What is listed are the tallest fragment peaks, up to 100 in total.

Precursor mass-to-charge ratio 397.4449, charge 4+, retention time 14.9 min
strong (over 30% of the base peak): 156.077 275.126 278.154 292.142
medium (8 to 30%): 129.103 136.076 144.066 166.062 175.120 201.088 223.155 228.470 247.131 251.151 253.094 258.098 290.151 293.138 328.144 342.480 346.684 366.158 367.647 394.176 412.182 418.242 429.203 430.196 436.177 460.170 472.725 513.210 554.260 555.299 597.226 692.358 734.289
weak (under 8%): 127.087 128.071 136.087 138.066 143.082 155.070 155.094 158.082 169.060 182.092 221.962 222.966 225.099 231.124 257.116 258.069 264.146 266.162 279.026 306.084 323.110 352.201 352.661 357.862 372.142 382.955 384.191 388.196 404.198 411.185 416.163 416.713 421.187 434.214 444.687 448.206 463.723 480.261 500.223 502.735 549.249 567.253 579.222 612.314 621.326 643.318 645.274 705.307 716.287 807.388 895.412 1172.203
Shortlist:
1. HLTQYHDHHKDR - almost certain
Calculated mass: 1585.7498 Da; Mass error: +0.4 ppm; From protein: Chromodomain-helicase-DNA-binding protein 1 (CHD1, O14646); Position in protein: 1549-1560; Taxon: Homo sapiens
Assigned peaks:
mz,ion
136.08,imm(Y)
175.12,y1+
223.16,a2+
251.15,b2+
278.15,y4++
290.15,y2+
346.68,y5++
352.20,b3+
404.20,y6++
418.24,y3+
448.21,b7++
463.72,y7-H2O++
472.73,y7++
480.26,b4+
554.26,y8++
555.30,y4+
643.32,b5+
692.36,y5+
807.39,y6+
895.41,b7+

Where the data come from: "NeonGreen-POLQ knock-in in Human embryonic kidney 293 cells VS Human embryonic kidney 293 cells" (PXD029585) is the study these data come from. Organism: Homo sapiens. Sample conditions: strain: HEK-293T; material: nuclear extract; extract: mNeonGreen-Trap immunoprecipitation. Proteolytic enzyme: trypsin. Acquisition: HCD on Orbitrap Exploris 480.